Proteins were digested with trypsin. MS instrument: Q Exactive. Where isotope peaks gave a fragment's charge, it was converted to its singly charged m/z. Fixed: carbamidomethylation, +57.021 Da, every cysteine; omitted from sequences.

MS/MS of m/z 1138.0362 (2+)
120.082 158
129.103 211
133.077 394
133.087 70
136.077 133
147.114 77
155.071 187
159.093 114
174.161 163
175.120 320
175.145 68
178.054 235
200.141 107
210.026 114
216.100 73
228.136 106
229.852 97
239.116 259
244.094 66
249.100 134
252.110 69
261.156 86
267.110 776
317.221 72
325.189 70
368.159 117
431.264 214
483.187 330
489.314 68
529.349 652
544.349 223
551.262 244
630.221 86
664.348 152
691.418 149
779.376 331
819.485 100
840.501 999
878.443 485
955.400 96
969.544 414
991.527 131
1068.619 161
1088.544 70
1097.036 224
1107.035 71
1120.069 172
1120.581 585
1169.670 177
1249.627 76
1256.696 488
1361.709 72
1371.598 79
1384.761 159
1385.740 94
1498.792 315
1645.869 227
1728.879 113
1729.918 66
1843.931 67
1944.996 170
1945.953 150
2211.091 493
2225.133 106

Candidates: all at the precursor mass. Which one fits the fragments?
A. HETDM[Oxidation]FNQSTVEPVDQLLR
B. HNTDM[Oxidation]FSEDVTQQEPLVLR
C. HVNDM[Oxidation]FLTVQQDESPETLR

Best fit: A

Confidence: almost certain, 99%
Fragment ions: y1 at 175.12; y4 at 529.35; y7 at 840.50; y8 at 969.54; y9 at 1068.62; y10 at 1169.67; y11 at 1256.70; y12 at 1384.76; y13 at 1498.79; y14 at 1645.87; b2 at 267.11; b3 at 368.16; b4 at 483.19; b5 at 630.22; y16-CH4SO at 1843.93; b2-H2O at 249.10; b8-CH4SO at 955.40; b12-CH4SO at 1371.60; a2 at 239.12; internal-QS at 216.10; internal-DQ at 244.09; immonium F at 120.08